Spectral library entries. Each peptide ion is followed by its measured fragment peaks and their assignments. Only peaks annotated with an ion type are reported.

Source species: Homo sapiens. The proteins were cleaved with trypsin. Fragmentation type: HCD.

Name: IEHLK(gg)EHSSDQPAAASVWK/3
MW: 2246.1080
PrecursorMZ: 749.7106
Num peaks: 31
129.102 245 y1-H2O
130.087 248 y1-NH3
147.113 493 y1
159.092 510 imm W
215.139 222 a2
243.134 196 b2
267.110 181 internal EH
333.191 522 y2
380.193 677 b3
415.236 292 y8²⁺
493.286 205 b4
501.268 176 b7²⁺
519.295 128 y4
645.808 496 b10²⁺
661.386 221 y6
701.327 115 b11-NH3²⁺
709.840 577 b11²⁺
712.022 258 y18³⁺
712.367 253 y18³⁺ 13C
732.422 265 y7
743.727 217 prec-H2O³⁺
744.049 154 prec-NH3³⁺
829.459 999 y8
864.475 157 b6
877.930 408 y15²⁺
899.446 167 b16-H2O²⁺
899.956 327 b16-NH3²⁺
908.458 126 b16²⁺
934.504 303 y16²⁺
1003.036 320 y17²⁺
1003.524 184 y17²⁺ 13C
Est. probability: 99%